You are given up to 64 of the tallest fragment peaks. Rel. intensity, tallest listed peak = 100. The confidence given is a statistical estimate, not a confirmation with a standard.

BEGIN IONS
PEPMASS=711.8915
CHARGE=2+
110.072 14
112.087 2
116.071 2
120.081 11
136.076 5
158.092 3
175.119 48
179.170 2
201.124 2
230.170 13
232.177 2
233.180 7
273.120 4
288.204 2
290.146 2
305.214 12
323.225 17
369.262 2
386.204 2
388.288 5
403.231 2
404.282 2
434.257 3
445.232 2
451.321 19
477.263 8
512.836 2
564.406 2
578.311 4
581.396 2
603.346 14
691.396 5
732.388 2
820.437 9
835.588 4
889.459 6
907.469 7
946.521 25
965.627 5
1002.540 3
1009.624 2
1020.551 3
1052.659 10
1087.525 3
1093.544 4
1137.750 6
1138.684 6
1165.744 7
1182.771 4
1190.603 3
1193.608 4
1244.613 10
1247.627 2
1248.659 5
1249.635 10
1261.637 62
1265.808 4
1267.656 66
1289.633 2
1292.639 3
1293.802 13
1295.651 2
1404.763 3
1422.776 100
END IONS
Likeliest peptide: [TMTpro]-GDTLESLLDR (confidence 99%)
Chemical formula: C54[13C]7H104N14[15N]2O22 | Precursor error: -0.2 ppm | Bonds covered: 8 of 9 | Protein's organism: Python bivittatus | Observed mass: 1421.768 Da
Peaks accounted for:
- y1 +R, 175.119
- y2 +D, 290.146
- y3 +L, 403.231
- y5 +SL, 603.346
- y6 +E, 732.388
- y8 +TL, 946.521
- b2 +[TMTpro]-GD, 477.263
- b3 +T, 578.311
- b4 +L, 691.396
- b5 +E, 820.437
- b6 +S, 907.469
- b7 +L, 1020.551
- b9 +LD, 1248.659
- y1-NH3, 158.092
- y2-NH3, 273.120
- y3-NH3, 386.204
- b6-H2O, 889.459
- b7-H2O, 1002.540
- p, 1422.776
- imm R-NH3, 112.087
- cleaved tag, 305.214

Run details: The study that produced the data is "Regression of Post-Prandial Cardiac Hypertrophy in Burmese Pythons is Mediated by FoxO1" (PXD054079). The analysed material came from Python bivittatus. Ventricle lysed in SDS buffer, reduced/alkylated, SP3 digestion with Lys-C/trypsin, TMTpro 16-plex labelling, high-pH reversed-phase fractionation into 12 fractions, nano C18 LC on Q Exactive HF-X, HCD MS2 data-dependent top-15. Recorded for this sample: material: heart ventricle tissue; mixed: pooled feeding timepoints (TMT multiplex). Protein cleavage by trypsin. Data were collected on Q Exactive HF-X. Fragment m/z values are singly charged equivalents where a charge could be assigned, and as recorded otherwise.